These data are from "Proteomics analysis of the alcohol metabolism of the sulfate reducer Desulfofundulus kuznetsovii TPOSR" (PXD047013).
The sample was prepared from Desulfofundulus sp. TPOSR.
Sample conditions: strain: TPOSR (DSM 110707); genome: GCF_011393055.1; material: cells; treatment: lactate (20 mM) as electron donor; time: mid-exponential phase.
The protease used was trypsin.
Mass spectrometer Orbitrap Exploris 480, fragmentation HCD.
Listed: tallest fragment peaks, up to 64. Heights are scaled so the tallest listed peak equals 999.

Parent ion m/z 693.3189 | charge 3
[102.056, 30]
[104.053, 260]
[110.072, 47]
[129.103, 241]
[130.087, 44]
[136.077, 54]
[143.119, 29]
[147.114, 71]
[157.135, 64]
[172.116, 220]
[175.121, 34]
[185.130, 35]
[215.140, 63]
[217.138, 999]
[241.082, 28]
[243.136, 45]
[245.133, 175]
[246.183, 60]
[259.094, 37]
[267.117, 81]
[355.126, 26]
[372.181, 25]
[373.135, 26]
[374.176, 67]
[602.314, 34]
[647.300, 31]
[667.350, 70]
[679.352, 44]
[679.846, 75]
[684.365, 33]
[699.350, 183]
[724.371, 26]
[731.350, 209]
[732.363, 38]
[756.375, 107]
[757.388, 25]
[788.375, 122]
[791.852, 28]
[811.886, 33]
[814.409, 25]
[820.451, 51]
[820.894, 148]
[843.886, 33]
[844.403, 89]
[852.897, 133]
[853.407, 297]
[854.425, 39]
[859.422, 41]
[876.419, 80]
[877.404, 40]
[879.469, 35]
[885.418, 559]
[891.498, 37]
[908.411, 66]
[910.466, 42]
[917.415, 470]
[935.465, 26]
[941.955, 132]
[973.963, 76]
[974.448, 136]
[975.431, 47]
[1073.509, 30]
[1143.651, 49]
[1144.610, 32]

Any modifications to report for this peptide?
Yes, this peptide carries oxidation on M14 and oxidation on M15.

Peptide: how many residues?
Length: 17 residues.

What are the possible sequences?
MIEENPAYRDFATM[Oxidation]M[Oxidation]VK - 0.99

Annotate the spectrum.
102.056 -> imm. E, 104.053 -> imm. M, 129.103 -> y1-H2O, 130.087 -> y1-NH3, 136.077 -> imm. Y, 147.114 -> y1, 215.140 -> IE-CO internal, 217.138 -> a2, 241.082 -> EE-H2O internal, 243.136 -> IE internal, 245.133 -> b2, 246.183 -> y2, 259.094 -> EE internal, 355.126 -> EEN-H2O internal, 372.181 -> IEE internal, 373.135 -> EEN internal, 374.176 -> b3, 647.300 -> y10++, 699.350 -> y12-CH4SO++, 731.350 -> y12++, 756.375 -> y13-CH4SO++, 788.375 -> y13++, 820.894 -> y14-CH4SO++, 843.886 -> y14-H2O++, 852.897 -> y14++, 859.422 -> y7, 885.418 -> y15-CH4SO++, 908.411 -> y15-H2O++, 917.415 -> y15++, 941.955 -> y16-CH4SO++, 973.963 -> y16++, 974.448 -> y8

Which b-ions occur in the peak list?
b2 and b3.

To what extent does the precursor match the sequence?
The theoretical value, m/z 693.3179, yields a relative error of +1.4 ppm.